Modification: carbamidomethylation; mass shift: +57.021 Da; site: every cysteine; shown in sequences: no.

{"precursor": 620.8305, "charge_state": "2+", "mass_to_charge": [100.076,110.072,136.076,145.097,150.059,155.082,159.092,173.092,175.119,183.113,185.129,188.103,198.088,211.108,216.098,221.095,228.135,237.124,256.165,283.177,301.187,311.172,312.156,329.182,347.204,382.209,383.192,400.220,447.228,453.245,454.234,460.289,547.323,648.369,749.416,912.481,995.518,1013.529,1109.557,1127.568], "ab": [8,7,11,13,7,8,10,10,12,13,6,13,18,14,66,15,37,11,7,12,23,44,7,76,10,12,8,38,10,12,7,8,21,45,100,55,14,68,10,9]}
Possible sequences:
  LNTYTTSITAR: very high, 99%
Mods: none
Chemical formula: C53H89N15O19
Explained intensity: 77%
Cleavages seen: 9 of 10
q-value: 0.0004
From protein: Voltage-dependent anion-selective channel (25N14.5, Q586M2)
Residues: 179-189
Species: Trypanosoma brucei
Annotation: 136.076 -> imm Y, 145.097 -> int. TA-CO, 155.082 -> int. TA-H2O, 173.092 -> int. TA, 175.119 -> y1, 188.103 -> int. NT-CO, 198.088 -> int. NT-H2O, 211.108 -> b2-NH3, 216.098 -> int. NT, 228.135 -> b2, 301.187 -> a3, 311.172 -> b3-H2O, 312.156 -> b3-NH3, 329.182 -> b3, 347.204 -> y3, 460.289 -> y4, 547.323 -> y5, 648.369 -> y6, 749.416 -> y7, 912.481 -> y8, 1013.529 -> y9, 1109.557 -> y10-H2O, 1127.568 -> y10

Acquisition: Derived from Trypanosoma brucei. Conditions of this sample: material: cells; time: bloodstream form. The protease here was trypsin. The mass spectrometer used for acquisition was Q Exactive. Fragment m/z values are singly charged equivalents where a charge could be assigned, and as recorded otherwise.